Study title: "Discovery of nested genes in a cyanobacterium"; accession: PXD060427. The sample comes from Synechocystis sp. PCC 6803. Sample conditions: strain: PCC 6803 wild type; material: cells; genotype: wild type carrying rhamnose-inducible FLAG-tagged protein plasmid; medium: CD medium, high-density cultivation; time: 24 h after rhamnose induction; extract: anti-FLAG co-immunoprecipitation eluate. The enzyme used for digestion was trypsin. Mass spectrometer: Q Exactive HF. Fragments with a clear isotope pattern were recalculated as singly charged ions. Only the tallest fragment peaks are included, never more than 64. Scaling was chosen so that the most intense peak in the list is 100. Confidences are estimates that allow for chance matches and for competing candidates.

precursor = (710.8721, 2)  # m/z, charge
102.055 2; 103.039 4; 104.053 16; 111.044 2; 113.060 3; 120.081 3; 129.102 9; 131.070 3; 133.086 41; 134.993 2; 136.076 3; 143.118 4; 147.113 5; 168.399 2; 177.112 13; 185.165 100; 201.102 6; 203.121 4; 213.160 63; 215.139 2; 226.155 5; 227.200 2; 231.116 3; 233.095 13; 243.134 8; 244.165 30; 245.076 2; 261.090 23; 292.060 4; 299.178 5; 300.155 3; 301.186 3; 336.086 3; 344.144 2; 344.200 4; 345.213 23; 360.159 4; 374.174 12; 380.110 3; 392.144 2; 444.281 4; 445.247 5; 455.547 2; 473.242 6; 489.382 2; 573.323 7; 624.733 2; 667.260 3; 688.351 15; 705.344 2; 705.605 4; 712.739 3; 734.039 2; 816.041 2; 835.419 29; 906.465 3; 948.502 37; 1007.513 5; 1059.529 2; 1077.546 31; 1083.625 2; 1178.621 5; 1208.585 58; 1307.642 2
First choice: IVMELFDEVTPK
Posterior probability: 99%
Modified residues: none
Formula: C65H105N13O20S
Error: -1.6 ppm
Cleavages seen: 11 of 11
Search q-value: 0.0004
Taxon: Synechocystis sp.
Precursor neutral mass: 1419.730 Da
Order not fixed by the main ion series: none
What each peak is: 102.055 Imm-E | 104.053 Imm-M | 120.081 Imm-F | 129.102 y1-H2O | 147.113 y1 | 185.165 a2 | 203.121 int VM-CO | 213.160 b2 | 215.139 int EL-CO | 226.155 y2-H2O | 231.116 int VM | 233.095 int ME-CO | 243.134 int EL | 244.165 y2 | 245.076 int DE | 261.090 int ME | 344.144 int DEV | 344.200 b3 | 345.213 y3 | 360.159 int VME | 374.174 int MEL | 392.144 int FDE | 444.281 y4 | 445.247 a4 | 473.242 b4 | 573.323 y5 | 688.351 y6 | 835.419 y7 | 948.502 y8 | 1059.529 y9-H2O | 1077.546 y9 | 1208.585 y10 | 1307.642 y11